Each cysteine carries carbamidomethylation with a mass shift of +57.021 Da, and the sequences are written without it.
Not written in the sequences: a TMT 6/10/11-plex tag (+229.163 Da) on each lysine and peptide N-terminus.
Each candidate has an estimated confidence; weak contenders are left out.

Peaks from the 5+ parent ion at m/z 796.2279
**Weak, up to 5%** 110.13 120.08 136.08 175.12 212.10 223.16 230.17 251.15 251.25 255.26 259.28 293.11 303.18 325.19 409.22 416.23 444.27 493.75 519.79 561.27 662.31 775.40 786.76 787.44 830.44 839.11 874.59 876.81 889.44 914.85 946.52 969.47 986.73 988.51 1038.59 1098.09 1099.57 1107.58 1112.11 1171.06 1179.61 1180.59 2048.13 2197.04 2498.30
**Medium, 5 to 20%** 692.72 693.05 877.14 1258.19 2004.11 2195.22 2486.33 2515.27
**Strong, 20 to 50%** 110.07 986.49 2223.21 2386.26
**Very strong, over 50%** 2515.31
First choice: ADNKFNKEQQNAFYEILHLPNLTEEQR
P(correct): 99%
Other candidates: none in contention
Modified residues: only the fixed ones; Calculated mass: 3976.1051 Da; Protein: Immunoglobulin G-binding protein A (spa, P38507); Species: Staphylococcus aureus; Neutral mass: 3976.103 Da
Ion assignments:
- 2515.31: b15
- 2223.21: b13
- 986.49: y8
- 2386.26: b14
- 110.07: immonium H
- 877.14: b16^3 isotope
- 2195.22: a13
- 692.72: b12^3
- 1258.19: b15^2
- 839.11: b15^3
- 2498.30: b15-17
- 1099.57: y9
- 876.81: b16^3
- 303.18: y2
- 136.08: immonium Y
- 1112.11: b13^2
- 775.40: y6
- 223.16: internal-LH-28
- 212.10: internal-PN
- 889.44: y7
- 969.47: y8-17
- 1038.59: b12^2
- 251.15: internal-LH
- 662.31: y5
- 416.23: b2
- 561.27: y4
- 175.12: y1
- 493.75: y8^2
- 230.17: cleaved tag
- 293.11: internal-YE
- 444.27: b4^2
- 120.08: immonium F
- 325.19: internal-LPN

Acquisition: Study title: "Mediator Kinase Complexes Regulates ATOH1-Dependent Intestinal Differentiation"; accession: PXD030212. Sample species: Mus musculus. The study asks how the Mediator kinases CDK8 and CDK19 control intestinal secretory cell differentiation. Mouse small intestinal organoids lacking both kinases were compared with wild-type organoids by phospho-proteomics, and Mediator and SWI/SNF interactors were identified by immunoprecipitation (MED1, MED12, ARID1A, IgG controls). The one deposited run is a TMT-multiplexed mix of conditions. The sample: material: small intestinal organoids. Enzymatic digestion was performed using trypsin. The data come from Orbitrap Exploris 480.